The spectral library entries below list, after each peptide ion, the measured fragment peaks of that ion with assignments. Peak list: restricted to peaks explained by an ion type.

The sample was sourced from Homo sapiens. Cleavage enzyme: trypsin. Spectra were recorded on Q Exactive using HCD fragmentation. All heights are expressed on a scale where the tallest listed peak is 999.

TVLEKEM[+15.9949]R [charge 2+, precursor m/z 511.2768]
173.130 999 a2
175.121 324 y1
201.125 426 b2
258.158 120 y2-CH4SO
314.209 41 b3
322.155 52 y2
379.217 167 y6-CH4SO(2+)
387.200 53 y3-CH4SO
411.219 199 y6(2+)
451.201 46 y3
479.275 121 p-CH4SO(2+)
515.296 220 y4-CH4SO
579.295 172 y4
644.343 257 y5-CH4SO
708.339 166 y5
757.425 579 y6-CH4SO
821.423 310 y6
P(correct): 99%

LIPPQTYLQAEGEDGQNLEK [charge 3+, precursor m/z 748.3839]
129.104 986 y1-H2O
130.087 268 y1-NH3
136.077 460 immonium Y
147.114 531 y1
199.182 999 a2
227.178 417 b2
258.147 216 y2-H2O
276.158 158 y2
323.173 297 PPQ internal
424.223 239 PPQT internal
503.286 235 y4
587.285 495 PPQTY internal
688.366 501 y6
700.372 729 PPQTYL internal
803.393 529 y7
813.455 234 b7
932.446 214 y8
989.461 762 y9
1008.993 211 y18(2+)
1118.505 171 y10
1189.549 214 y11
P(correct): 99%

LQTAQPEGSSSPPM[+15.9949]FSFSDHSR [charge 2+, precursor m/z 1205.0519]
173.094 219 TA internal
175.120 240 y1
200.105 173 AQ internal
225.125 182 b2-NH3
227.105 81 PE internal
242.152 883 b2
262.152 170 y2
283.142 185 QTA-H2O internal
284.126 92 PEG internal
301.152 489 QTA internal
325.189 279 b3-H2O
343.200 460 b3
396.229 399 b4-H2O
399.213 999 y3
414.240 295 b4
429.214 93 QTAQ internal
514.239 94 y4
524.288 220 b5-H2O
525.275 92 b5-NH3
542.297 223 b5
601.273 294 y5
662.296 165 y11(2+)
748.341 246 y6
835.379 318 y7
925.392 94 y17-H2O(2+)
934.402 173 y17(2+)
934.908 289 y17(2+) 13C
982.444 253 y8
1162.530 195 y10-CH4SO
1226.530 180 y10
1259.597 731 y11-CH4SO
1323.592 619 y11
1410.633 183 y12
1433.661 84 y13-CH4SO
1577.702 180 y15-CH4SO
1584.666 79 y14
1641.698 161 y15
1803.813 656 y17-CH4SO
1867.811 542 y17
P(correct): 99%

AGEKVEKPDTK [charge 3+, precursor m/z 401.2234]
129.067 83 b2
129.103 999 y1-H2O
130.087 138 y1-NH3
147.114 178 y1
230.152 64 y2-H2O
230.625 32 y4(2+)
248.163 350 y2
357.218 30 EKV internal
363.190 29 y3
414.238 90 GEKV internal
442.235 83 y4-H2O
460.245 277 y4
565.813 76 y10(2+)
614.326 26 b6
717.378 36 y6
816.450 83 y7
P(correct): 99%